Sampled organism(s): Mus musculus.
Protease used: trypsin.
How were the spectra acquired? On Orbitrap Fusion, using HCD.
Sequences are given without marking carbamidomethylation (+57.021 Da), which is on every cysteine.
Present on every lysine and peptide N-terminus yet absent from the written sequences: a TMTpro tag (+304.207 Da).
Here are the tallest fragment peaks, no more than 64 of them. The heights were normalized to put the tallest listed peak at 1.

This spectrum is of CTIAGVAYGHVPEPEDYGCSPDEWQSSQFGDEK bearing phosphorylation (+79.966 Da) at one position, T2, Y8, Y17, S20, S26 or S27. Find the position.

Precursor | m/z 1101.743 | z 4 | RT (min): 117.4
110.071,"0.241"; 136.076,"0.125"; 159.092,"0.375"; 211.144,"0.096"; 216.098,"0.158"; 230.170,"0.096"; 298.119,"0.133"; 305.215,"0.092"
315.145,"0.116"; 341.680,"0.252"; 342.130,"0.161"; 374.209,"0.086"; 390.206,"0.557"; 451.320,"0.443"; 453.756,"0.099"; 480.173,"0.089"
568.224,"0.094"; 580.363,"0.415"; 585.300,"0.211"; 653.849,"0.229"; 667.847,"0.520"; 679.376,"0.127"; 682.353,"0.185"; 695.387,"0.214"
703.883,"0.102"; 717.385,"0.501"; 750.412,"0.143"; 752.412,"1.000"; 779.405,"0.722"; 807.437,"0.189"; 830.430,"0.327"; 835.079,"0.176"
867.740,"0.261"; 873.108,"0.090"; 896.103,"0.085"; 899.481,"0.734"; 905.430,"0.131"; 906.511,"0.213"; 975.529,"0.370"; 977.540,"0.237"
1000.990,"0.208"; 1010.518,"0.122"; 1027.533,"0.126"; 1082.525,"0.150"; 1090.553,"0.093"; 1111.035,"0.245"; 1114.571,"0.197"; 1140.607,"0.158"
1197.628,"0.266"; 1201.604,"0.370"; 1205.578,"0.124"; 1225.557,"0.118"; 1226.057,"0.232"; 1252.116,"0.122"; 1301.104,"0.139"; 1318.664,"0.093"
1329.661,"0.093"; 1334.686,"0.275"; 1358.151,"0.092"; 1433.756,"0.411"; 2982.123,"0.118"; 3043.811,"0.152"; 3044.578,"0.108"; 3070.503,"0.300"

S20 is the site: CTIAGVAYGHVPEPEDYGCS(ph)PDEWQSSQFGDEK. b17^2 at 1082.525 and b18^2 at 1111.035 will fit S20 but will not fit Y17. The ions y8 at 1201.604 and y9 at 1329.661 fit S20 and not S26. Ion evidence (y7 at 1114.571, y8 at 1201.604 and y9 at 1329.661) fits S20, not S27.

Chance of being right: 0.99
Assignments:
451.320	y1
580.363	y2
695.387	y3
752.412	y4
899.481	y5
1027.533	y6
1114.571	y7
1201.604	y8
1329.661	y9
679.376	b3
750.412	b4
807.437	b5
906.511	b6
977.540	b7
1140.607	b8
1197.628	b9
1334.686	b10
667.847	b10^2
1433.756	b11
717.385	b11^2
830.430	b13^2
1000.990	b16^2
1082.525	b17^2
1111.035	b18^2
1010.518	y6-17
1225.557	b20-98^2
216.098	int. QS
315.145	int. WQ
342.130	int. PED
568.224	int. PEPED
110.071	Imm-H
136.076	Imm-Y
159.092	Imm-W
305.215	cleaved tag
1226.057	b20-98^2 13C